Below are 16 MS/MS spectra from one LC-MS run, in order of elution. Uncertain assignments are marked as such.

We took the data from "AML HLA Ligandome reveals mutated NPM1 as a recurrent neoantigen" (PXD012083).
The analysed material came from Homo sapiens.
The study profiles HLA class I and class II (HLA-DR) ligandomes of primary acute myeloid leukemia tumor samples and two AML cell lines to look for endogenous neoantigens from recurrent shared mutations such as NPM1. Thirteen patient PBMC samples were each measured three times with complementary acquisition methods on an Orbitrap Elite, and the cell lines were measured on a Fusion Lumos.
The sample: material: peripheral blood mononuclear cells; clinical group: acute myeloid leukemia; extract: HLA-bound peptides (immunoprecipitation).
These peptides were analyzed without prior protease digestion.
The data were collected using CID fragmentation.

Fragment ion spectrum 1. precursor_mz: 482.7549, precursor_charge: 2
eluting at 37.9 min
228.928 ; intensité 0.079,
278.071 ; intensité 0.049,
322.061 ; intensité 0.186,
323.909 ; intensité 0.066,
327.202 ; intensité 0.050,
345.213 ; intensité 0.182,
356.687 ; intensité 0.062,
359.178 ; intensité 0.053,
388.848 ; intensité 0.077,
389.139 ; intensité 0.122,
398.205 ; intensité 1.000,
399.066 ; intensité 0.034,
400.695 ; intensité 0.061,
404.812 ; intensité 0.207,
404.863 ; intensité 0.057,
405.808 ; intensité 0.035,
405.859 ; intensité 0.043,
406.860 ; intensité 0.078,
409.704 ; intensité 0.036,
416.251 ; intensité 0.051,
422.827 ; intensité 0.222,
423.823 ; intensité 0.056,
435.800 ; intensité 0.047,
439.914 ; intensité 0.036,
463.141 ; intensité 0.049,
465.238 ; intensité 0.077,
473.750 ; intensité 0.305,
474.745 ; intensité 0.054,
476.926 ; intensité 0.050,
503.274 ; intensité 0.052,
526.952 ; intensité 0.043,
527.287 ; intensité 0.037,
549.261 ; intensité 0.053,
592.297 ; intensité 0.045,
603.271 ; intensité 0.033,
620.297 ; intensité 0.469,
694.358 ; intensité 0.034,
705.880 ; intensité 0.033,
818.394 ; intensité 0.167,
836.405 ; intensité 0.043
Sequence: GGRMFAPTK (confidence 99%)
Theoretical neutral mass: 963.4960 Da; Cleavages seen: 5 of 8; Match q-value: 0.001; Protein match: Large ribosomal subunit protein uL4 (RPL4, P36578); Residues the ladder does not order: G1-R3, M4-F5
Peak identities:
m/z 327.202: y3-18
m/z 345.213: y3
m/z 359.178: b7^2
m/z 400.695: b8-18^2
m/z 409.704: b8^2
m/z 416.251: y4
m/z 473.750: prec-18^2
m/z 549.261: b5
m/z 603.271: b6-17
m/z 620.297: b6
m/z 694.358: y6
m/z 818.394: b8

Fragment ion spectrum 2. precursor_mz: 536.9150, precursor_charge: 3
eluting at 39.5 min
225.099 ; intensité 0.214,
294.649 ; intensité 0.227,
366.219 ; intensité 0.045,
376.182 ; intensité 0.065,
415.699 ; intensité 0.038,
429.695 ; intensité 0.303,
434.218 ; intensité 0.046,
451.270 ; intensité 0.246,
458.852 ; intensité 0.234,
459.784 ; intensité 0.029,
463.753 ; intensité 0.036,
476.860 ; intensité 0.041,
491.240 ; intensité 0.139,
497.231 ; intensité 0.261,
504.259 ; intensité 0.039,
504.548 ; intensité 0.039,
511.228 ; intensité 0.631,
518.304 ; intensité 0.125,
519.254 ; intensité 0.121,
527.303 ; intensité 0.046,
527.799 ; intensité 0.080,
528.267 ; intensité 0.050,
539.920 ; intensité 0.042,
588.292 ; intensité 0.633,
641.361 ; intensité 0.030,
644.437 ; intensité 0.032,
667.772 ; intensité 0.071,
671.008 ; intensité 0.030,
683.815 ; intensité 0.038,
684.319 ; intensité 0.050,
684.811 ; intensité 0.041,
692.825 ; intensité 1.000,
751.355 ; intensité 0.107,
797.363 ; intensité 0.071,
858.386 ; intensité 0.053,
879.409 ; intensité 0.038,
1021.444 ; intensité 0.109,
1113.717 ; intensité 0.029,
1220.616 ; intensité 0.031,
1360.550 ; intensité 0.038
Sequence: SHPAHAEQYPGGMAR (confidence 90%)
Theoretical neutral mass: 1607.7263 Da; Cleavages seen: 6 of 14; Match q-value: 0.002; Protein match: Forkhead box protein C1 (FOXC1, Q12948); Residues the ladder does not order: S1-H2, P3-E7, G12-R15
Peak identities:
m/z 225.099: b2
m/z 294.649: y6^2
m/z 376.182: y7^2
m/z 429.695: b8^2
m/z 434.218: y4
m/z 491.240: y5
m/z 511.228: b9^2
m/z 588.292: y6
m/z 683.815: y13-18^2
m/z 684.319: y13-18^2 13C
m/z 692.825: y13^2
m/z 751.355: y7
m/z 858.386: b8
m/z 879.409: y8
m/z 1021.444: b9

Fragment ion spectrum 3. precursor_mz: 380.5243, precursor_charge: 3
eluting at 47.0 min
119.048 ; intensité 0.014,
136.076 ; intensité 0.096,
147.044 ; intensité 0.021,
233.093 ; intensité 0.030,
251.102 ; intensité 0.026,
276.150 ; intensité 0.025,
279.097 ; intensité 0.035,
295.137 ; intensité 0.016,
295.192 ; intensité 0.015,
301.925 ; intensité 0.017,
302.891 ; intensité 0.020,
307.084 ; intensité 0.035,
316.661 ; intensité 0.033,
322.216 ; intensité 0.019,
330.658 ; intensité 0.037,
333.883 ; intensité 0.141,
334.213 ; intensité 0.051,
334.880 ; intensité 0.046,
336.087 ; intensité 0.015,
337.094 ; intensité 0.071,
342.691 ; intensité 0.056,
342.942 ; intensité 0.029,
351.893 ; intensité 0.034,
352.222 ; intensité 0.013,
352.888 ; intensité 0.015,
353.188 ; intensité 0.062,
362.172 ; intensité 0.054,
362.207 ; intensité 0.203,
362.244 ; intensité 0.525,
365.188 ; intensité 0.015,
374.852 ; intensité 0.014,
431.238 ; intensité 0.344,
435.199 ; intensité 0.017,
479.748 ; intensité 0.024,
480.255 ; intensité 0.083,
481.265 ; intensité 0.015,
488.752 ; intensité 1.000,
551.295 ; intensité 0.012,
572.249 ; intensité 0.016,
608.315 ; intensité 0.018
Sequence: AAAGGGGFRNVY (confidence 60%)
Peak identities:
m/z 136.076: Y immonium
m/z 276.150: y4^2
m/z 374.852: prec-17^3
m/z 479.748: b11^2
m/z 551.295: y4

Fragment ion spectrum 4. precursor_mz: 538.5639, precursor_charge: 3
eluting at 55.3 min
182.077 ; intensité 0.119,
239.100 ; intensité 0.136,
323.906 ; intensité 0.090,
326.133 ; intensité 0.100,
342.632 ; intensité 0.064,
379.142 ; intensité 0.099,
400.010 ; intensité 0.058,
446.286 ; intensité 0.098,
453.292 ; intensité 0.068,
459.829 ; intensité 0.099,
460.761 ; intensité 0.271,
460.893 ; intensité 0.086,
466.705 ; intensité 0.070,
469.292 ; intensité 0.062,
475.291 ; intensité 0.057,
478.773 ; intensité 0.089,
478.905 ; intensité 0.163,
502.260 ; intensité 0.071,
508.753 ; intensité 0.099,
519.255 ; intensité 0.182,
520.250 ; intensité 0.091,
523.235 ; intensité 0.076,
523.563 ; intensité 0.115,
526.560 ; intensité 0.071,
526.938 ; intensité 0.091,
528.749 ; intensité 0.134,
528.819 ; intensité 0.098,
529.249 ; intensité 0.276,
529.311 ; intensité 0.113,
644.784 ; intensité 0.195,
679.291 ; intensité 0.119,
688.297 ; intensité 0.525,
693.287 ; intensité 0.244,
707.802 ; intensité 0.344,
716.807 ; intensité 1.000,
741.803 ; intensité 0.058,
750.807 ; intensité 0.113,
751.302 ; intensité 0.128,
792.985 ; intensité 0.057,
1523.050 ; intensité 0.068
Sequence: LDYDHGSRSQESGY (confidence 90%)
Theoretical neutral mass: 1612.6754 Da; Cleavages seen: 5 of 13; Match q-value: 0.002; Protein match: Matrin-3 (MATR3, P43243); Residues the ladder does not order: Y3-E11
Peak identities:
m/z 239.100: y2
m/z 326.133: y3
m/z 644.784: b11^2
m/z 679.291: b12-18^2
m/z 688.297: b12^2
m/z 693.287: y12^2
m/z 707.802: b13-18^2
m/z 716.807: b13^2
m/z 741.803: y13-18^2
m/z 750.807: y13^2
m/z 751.302: y13^2 13C

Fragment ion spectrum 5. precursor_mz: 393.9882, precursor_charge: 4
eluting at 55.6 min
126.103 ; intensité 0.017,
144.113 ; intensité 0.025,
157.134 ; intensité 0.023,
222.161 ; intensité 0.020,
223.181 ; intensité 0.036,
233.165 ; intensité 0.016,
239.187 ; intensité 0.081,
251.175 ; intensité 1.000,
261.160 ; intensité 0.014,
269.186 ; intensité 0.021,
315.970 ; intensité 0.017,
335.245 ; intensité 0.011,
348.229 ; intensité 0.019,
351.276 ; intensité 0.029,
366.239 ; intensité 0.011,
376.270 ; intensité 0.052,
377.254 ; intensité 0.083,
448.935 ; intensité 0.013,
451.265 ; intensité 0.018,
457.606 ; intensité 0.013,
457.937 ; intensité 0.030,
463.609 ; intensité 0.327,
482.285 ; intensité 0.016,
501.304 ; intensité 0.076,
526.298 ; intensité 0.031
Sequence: ALFRALKTRGNTPK (confidence 60%)
Peak identities:
m/z 157.134: a2
m/z 451.265: y8^2
m/z 463.609: y12^3
m/z 501.304: y13^3

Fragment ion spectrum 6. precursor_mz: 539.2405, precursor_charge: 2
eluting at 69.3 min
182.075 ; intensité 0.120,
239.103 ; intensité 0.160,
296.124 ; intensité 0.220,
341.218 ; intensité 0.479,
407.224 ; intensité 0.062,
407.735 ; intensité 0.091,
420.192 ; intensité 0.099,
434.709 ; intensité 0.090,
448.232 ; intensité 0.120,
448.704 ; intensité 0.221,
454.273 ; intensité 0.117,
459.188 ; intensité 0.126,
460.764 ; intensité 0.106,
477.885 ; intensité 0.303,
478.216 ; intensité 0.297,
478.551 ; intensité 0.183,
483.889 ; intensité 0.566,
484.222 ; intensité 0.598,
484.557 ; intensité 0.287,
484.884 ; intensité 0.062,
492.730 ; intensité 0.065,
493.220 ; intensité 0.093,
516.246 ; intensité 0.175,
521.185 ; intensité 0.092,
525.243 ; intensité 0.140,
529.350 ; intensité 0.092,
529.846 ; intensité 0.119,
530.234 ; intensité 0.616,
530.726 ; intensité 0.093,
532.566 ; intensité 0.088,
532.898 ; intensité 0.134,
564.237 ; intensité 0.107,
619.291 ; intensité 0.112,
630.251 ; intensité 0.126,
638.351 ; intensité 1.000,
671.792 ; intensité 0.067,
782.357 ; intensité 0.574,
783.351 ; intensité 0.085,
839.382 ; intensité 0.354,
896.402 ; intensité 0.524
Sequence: RGAYGGGYGGY (confidence 99%)
Theoretical neutral mass: 1076.4676 Da; Cleavages seen: 5 of 10; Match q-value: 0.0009; Residues the ladder does not order: R1-Y4
Peak identities:
m/z 239.103: y2
m/z 296.124: y3
m/z 420.192: b9^2
m/z 448.232: b4
m/z 448.704: b10^2
m/z 459.188: y4
m/z 530.234: prec-18^2
m/z 530.726: prec-17^2
m/z 619.291: b7
m/z 630.251: y7
m/z 782.357: b8
m/z 839.382: b9
m/z 896.402: b10

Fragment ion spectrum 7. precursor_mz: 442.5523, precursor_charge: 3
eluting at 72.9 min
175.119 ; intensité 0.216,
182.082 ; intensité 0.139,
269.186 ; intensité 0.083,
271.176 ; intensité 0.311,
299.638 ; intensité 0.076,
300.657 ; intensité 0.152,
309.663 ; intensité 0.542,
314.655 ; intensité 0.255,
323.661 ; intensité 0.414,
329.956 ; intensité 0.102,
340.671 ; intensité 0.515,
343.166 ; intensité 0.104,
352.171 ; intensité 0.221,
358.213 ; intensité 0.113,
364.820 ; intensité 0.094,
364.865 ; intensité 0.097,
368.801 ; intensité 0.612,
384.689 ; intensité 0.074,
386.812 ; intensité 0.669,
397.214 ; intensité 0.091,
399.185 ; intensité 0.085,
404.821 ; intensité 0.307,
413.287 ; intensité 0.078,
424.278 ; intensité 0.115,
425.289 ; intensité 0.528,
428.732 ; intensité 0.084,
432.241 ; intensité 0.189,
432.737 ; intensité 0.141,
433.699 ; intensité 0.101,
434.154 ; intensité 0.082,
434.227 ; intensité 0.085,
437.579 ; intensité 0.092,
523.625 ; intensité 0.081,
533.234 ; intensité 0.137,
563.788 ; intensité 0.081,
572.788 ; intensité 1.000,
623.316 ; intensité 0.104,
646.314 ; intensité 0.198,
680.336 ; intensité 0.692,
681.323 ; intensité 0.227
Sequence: DSRSSLGGRDLY (confidence 90%)
Theoretical neutral mass: 1324.6371 Da; Cleavages seen: 4 of 11; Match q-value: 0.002; Protein match: DBIRD complex subunit ZNF326 (ZNF326, Q5BKZ1); Residues the ladder does not order: D1-S5, G8-L11
Peak identities:
m/z 182.082: y1
m/z 314.655: b6-18^2
m/z 323.661: b6^2
m/z 340.671: y6^2
m/z 343.166: b7-18^2
m/z 352.171: b7^2
m/z 397.214: y7^2
m/z 533.234: b5
m/z 563.788: b11-18^2
m/z 572.788: b11^2
m/z 623.316: y5
m/z 646.314: b6
m/z 680.336: y6

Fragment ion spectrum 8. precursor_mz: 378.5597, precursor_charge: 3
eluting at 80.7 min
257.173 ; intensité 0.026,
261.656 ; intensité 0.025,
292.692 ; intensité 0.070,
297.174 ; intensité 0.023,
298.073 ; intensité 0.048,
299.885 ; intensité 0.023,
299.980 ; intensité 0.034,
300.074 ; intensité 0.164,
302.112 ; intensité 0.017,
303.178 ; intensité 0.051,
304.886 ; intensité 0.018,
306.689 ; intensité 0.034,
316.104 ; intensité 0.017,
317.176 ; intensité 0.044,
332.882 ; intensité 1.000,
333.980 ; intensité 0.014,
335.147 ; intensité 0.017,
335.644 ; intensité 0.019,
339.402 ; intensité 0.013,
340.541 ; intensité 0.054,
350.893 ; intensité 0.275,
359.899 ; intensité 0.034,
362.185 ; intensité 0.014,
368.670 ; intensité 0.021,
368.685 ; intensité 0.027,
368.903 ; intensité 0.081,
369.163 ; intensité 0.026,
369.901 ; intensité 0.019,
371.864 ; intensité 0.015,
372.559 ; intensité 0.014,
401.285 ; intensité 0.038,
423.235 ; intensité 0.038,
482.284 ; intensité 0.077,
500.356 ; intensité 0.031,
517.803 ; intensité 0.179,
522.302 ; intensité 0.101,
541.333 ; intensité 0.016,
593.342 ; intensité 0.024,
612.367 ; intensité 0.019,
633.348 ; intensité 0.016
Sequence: VAKELAVRTF (confidence 99%)
Theoretical neutral mass: 1132.6604 Da; Cleavages seen: 5 of 9; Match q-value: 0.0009; Protein match: Delta(14)-sterol reductase LBR (LBR, Q14739); Residues the ladder does not order: K3-L5, R8-F10
Peak identities:
m/z 261.656: y4^2
m/z 297.174: y5^2
m/z 306.689: b6^2
m/z 372.559: prec-18^3
m/z 423.235: y3
m/z 482.284: y8^2
m/z 517.803: y9^2
m/z 522.302: y4
m/z 541.333: b5
m/z 593.342: y5
m/z 612.367: b6

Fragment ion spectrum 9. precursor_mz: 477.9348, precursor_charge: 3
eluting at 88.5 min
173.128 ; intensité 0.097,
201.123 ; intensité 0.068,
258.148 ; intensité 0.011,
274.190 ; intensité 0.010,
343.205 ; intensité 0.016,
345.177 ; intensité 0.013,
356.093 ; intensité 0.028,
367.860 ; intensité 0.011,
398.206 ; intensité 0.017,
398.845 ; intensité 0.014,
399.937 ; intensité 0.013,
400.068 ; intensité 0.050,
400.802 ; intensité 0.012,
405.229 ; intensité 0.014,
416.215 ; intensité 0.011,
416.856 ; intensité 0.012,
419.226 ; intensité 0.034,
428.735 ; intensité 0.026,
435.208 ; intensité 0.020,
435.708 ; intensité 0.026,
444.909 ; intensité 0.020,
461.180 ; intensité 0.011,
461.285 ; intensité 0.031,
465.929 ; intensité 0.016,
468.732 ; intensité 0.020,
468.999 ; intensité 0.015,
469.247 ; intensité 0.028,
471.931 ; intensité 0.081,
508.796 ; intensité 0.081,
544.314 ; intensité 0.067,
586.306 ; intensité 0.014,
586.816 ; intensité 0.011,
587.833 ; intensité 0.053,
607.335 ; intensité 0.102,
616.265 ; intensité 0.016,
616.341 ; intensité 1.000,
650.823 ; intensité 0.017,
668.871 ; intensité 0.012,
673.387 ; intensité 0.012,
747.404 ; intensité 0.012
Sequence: SLGSALRPSTSRSL (confidence 90%)
Theoretical neutral mass: 1430.7841 Da; Cleavages seen: 6 of 13; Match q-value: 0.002; Protein match: Vimentin (VIM, P08670); Residues the ladder does not order: S1-L2, L6-R7, P8-R12, S13-L14
Peak identities:
m/z 173.128: a2
m/z 201.123: b2
m/z 258.148: b3
m/z 343.205: b7^2
m/z 345.177: b4
m/z 398.206: b5-18
m/z 416.215: b5
m/z 471.931: prec-18^3
m/z 508.796: y9^2
m/z 544.314: y10^2
m/z 587.833: y11^2
m/z 607.335: b12^2
m/z 616.341: y12^2
m/z 747.404: y7

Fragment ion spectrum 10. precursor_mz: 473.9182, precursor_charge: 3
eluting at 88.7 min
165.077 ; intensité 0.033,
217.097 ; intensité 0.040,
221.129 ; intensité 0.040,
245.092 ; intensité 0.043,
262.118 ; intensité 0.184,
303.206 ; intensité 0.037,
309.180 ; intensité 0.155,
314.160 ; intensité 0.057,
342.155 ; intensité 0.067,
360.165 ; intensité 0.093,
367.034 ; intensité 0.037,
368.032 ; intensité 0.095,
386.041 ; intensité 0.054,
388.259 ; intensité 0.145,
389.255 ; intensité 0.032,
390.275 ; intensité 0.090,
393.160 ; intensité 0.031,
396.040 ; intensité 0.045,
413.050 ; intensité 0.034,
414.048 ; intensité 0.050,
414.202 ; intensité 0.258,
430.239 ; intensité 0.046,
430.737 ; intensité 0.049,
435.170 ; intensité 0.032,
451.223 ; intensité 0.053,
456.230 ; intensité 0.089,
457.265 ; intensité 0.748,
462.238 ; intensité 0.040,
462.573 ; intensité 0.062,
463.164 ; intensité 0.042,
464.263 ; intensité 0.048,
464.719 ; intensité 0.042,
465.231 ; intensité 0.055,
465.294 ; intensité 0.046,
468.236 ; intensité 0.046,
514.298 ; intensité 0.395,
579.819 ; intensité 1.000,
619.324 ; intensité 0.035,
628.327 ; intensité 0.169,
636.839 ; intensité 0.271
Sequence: FNMSSSRGPLPVK (confidence 90%)
Theoretical neutral mass: 1418.7340 Da; Cleavages seen: 3 of 12; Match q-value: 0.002; Residues the ladder does not order: S4-K13
Peak identities:
m/z 245.092: b2-17
m/z 262.118: b2
m/z 393.160: b3
m/z 463.164: b4-17
m/z 514.298: y10^2
m/z 579.819: y11^2
m/z 636.839: y12^2

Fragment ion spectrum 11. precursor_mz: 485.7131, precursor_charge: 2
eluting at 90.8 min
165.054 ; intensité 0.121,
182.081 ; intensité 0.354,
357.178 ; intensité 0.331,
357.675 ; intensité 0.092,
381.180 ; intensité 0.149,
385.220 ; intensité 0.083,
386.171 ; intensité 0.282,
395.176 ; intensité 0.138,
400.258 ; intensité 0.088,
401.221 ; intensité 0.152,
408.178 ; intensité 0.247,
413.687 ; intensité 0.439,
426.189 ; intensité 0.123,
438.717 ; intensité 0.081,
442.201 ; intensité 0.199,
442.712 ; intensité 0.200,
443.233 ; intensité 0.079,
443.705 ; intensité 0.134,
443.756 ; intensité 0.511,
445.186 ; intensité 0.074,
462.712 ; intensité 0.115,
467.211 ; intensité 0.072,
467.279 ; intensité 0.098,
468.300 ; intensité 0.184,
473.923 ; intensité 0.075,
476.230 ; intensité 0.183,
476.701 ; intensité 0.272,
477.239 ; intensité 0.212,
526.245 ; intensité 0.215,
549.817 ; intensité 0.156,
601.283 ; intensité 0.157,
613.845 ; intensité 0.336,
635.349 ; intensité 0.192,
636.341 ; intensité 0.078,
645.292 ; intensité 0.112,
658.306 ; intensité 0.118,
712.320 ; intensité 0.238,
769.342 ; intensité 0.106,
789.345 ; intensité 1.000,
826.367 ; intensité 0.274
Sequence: SGGGWRGMY (confidence 99%)
Theoretical neutral mass: 969.4127 Da; Cleavages seen: 8 of 8; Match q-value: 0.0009; Protein match: Heterogeneous nuclear ribonucleoprotein H3 (HNRNPH3, P31942); Residues the ladder does not order: none
Peak identities:
m/z 182.081: y1
m/z 386.171: b8-18^2
m/z 395.176: b8^2
m/z 413.687: y7^2
m/z 442.201: y8^2
m/z 445.186: b5
m/z 526.245: y4
m/z 601.283: b6
m/z 658.306: b7
m/z 712.320: y5
m/z 769.342: y6
m/z 789.345: b8
m/z 826.367: y7

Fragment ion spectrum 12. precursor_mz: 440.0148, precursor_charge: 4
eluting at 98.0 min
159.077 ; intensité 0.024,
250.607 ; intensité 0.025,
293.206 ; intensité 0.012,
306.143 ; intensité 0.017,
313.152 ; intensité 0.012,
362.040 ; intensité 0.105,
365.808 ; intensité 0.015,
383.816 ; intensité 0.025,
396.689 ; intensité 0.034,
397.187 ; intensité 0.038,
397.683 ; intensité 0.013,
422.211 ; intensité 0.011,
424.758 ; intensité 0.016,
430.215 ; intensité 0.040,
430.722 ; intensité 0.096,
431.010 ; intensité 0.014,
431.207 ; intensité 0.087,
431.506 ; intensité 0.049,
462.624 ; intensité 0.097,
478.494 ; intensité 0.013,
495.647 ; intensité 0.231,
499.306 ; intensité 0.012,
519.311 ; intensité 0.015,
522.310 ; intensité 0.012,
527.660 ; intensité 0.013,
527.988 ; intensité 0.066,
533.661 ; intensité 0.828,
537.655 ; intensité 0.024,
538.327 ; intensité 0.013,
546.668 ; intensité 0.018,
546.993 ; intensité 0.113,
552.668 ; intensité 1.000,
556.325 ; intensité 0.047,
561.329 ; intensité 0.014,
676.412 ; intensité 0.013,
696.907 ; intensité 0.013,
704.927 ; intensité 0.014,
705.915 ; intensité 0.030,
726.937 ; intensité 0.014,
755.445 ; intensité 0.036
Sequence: TGNVSIRGRILSGVVTK (confidence 90%)
Theoretical neutral mass: 1756.0319 Da; Cleavages seen: 7 of 16; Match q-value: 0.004; Protein match: Small ribosomal subunit protein uS17 (RPS11, P62280); Residues the ladder does not order: S5-V14
Peak identities:
m/z 159.077: b2
m/z 462.624: y13^3
m/z 495.647: y14^3
m/z 533.661: y15^3
m/z 537.655: b16^3
m/z 552.668: y16^3
m/z 696.907: b14-18^2
m/z 705.915: b14^2
m/z 755.445: b15^2

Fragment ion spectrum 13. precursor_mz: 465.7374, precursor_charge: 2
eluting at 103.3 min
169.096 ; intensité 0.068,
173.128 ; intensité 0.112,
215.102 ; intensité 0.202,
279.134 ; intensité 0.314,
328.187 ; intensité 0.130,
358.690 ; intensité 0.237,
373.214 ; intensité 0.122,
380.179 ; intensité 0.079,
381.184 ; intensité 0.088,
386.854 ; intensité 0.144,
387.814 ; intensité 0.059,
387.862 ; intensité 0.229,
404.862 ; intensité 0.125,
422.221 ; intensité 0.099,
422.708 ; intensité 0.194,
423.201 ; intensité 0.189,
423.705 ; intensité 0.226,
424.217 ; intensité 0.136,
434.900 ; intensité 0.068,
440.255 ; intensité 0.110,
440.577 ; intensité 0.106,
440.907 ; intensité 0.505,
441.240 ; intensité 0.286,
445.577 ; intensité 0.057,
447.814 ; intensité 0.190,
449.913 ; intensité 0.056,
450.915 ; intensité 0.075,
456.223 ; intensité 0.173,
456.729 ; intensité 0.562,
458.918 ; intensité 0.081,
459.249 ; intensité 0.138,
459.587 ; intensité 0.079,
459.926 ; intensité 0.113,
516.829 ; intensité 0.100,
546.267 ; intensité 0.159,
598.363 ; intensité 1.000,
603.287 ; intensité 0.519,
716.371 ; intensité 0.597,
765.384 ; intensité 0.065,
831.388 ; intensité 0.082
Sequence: VDLGGSHVF (confidence 99%)
Theoretical neutral mass: 929.4607 Da; Cleavages seen: 5 of 8; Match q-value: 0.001; Protein match: Ribosome biogenesis protein BMS1 homolog (BMS1, Q14692); Residues the ladder does not order: G5-V8
Peak identities:
m/z 215.102: b2
m/z 328.187: b3
m/z 358.690: y7^2
m/z 381.184: internal-GSHV
m/z 424.217: b5-18
m/z 456.729: prec-18^2
m/z 546.267: y5
m/z 603.287: y6
m/z 716.371: y7
m/z 765.384: b8
m/z 831.388: y8

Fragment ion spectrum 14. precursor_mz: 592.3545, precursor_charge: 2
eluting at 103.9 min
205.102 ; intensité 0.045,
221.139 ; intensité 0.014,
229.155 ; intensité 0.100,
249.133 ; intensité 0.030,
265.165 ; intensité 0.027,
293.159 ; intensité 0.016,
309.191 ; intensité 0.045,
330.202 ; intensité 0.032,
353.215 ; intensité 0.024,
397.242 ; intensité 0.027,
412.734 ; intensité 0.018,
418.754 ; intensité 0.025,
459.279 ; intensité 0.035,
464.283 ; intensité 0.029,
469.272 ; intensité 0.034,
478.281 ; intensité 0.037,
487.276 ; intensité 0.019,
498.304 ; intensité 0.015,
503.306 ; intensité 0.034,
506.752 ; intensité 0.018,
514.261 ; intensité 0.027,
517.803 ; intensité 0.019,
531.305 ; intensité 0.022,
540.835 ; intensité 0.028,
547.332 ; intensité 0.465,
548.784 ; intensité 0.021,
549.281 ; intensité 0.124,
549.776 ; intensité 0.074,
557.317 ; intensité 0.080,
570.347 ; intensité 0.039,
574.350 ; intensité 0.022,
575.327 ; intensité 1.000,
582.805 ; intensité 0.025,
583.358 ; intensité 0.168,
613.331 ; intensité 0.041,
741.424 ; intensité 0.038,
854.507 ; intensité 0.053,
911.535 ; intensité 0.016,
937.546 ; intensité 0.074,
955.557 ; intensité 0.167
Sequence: REVEVKLTPL (confidence 99%)
Theoretical neutral mass: 1182.6972 Da; Cleavages seen: 5 of 9; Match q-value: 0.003; Protein match: Delta(14)-sterol reductase LBR (LBR, Q14739); Residues the ladder does not order: R1-E4, P9-L10
Peak identities:
m/z 229.155: y2
m/z 330.202: y3
m/z 418.754: b7-18^2
m/z 469.272: b8-18^2
m/z 478.281: b8^2
m/z 514.261: b4
m/z 517.803: b9-18^2
m/z 613.331: b5
m/z 741.424: b6
m/z 854.507: b7
m/z 937.546: b8-18
m/z 955.557: b8

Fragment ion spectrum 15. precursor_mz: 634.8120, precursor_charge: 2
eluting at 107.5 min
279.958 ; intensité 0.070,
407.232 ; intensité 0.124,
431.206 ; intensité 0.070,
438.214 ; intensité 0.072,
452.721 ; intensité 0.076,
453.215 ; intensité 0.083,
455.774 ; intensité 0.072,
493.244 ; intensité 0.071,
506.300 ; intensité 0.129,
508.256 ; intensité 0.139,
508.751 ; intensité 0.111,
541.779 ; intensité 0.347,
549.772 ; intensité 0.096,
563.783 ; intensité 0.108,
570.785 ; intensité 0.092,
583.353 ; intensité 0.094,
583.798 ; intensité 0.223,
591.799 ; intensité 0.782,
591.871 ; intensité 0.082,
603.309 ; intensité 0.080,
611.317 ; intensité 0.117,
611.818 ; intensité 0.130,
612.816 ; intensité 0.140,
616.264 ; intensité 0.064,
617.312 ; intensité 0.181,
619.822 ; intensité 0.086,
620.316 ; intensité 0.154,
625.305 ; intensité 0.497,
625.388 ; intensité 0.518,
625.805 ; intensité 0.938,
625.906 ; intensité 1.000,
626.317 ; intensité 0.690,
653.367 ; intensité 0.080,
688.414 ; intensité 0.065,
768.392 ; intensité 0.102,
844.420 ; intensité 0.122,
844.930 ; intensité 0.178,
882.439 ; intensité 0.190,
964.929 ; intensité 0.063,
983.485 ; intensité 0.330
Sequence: GEVTNDFVM[Oxidation]LK (confidence 99%)
Theoretical neutral mass: 1267.6118 Da; Cleavages seen: 7 of 10; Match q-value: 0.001; Protein match: Large ribosomal subunit protein uL3 (RPL3, P39023); Residues the ladder does not order: G1-E2, M9-K11
Peak identities:
m/z 407.232: y3
m/z 506.300: y4
m/z 541.779: y9^2
m/z 616.264: b6
m/z 625.805: prec-18^2
m/z 653.367: y5
m/z 768.392: y6
m/z 882.439: y7
m/z 983.485: y8

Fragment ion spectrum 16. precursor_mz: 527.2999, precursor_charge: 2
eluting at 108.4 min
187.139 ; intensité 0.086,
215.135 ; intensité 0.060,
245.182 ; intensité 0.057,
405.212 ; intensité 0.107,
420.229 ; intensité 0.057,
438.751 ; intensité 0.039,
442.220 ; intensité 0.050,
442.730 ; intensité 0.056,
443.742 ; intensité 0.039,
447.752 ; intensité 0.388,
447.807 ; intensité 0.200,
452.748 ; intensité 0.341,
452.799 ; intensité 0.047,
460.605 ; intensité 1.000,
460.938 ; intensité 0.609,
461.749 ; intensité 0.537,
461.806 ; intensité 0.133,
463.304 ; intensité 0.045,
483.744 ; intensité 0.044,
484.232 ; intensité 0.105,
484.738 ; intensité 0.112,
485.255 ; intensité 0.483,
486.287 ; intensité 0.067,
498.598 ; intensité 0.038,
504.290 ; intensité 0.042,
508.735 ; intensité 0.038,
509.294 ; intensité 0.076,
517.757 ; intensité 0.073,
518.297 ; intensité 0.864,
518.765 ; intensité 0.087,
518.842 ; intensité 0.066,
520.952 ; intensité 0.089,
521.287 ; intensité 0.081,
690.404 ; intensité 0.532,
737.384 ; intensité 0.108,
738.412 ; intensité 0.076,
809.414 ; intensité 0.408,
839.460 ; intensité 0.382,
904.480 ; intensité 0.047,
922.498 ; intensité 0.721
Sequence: TLTAVHDAIL (confidence 99%)
Theoretical neutral mass: 1052.5866 Da; Cleavages seen: 5 of 9; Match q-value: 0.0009; Protein match: Small ribosomal subunit protein eS7 (RPS7, P62081); Residues the ladder does not order: T1-L2, A4-V5, H6-A8
Peak identities:
m/z 245.182: y2
m/z 405.212: b8^2
m/z 420.229: y8^2
m/z 452.748: b9-18^2
m/z 461.749: b9^2
m/z 486.287: b5
m/z 518.297: prec-18^2
m/z 738.412: y7
m/z 809.414: b8
m/z 839.460: y8
m/z 904.480: b9-18
m/z 922.498: b9